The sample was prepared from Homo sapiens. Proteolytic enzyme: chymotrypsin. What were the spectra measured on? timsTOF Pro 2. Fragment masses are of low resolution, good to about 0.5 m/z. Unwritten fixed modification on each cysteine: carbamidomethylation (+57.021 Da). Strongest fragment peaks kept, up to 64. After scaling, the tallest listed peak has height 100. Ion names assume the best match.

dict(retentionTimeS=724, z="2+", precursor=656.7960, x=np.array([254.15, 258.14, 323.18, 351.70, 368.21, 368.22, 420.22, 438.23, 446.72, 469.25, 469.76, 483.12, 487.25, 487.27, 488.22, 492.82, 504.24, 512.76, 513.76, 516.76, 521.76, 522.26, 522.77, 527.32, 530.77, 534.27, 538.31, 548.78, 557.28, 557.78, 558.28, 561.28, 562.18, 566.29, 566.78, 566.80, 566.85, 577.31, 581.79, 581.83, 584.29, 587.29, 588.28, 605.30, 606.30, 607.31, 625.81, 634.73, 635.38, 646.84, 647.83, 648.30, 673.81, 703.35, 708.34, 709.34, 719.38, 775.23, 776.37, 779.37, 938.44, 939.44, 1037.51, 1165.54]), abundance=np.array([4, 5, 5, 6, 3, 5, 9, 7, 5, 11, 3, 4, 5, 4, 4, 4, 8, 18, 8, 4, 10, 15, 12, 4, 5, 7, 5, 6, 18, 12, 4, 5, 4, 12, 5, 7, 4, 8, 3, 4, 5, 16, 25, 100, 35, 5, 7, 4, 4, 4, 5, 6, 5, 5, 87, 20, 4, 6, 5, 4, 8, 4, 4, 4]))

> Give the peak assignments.
b3 = 323.18; b6 = 534.27; b13(2+) = 566.29; a7 = 577.31; b7-18 = 587.29; b7-17 = 588.28; b7 = 605.30; b7 M+1 = 606.30; y7 = 708.34; y7 M+1 = 709.34; y8 = 779.37

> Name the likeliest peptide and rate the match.
  QHGGPGAPPSSSAY (confidence 99%)

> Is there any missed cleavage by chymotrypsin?
It has none.

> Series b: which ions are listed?
b3, b6, b7 and b13.